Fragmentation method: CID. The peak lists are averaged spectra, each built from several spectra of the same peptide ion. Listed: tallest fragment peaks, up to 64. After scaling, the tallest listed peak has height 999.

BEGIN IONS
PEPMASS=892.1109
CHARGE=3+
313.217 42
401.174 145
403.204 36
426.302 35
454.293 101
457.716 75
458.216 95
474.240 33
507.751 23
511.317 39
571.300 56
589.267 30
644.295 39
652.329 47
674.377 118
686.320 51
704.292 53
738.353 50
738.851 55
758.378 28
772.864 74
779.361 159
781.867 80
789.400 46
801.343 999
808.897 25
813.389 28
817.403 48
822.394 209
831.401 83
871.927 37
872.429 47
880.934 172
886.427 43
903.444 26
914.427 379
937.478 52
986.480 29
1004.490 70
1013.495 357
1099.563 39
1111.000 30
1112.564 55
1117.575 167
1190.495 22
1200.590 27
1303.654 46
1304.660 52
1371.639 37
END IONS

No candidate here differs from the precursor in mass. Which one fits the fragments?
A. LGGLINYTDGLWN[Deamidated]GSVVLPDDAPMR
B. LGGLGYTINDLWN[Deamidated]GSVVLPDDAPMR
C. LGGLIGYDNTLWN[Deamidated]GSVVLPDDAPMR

C, which is LGGLIGYDNTLWN[Deamidated]GSVVLPDDAPMR. The counts of b and y ions that match are 18 for A, 16 for B and 23 for C.

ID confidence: secure
Annotation: y3 (403.204), y4 (474.240), y5 (589.267), y6 (704.292), y7 (801.343), y7++ (401.174), y8 (914.427), y8++ (457.716), y9 (1013.495), y10 (1112.564), y13 (1371.639), y13++ (686.320), y14++ (779.361), y16++ (886.427), y20++ (1111.000), b5 (454.293), b6 (511.317), b7 (674.377), b8 (789.400), b9 (903.444), b10 (1004.490), b11 (1117.575), b12 (1303.654), b10-H2O (986.480), b11-H2O (1099.563), a5 (426.302), b12 isotope (1304.660)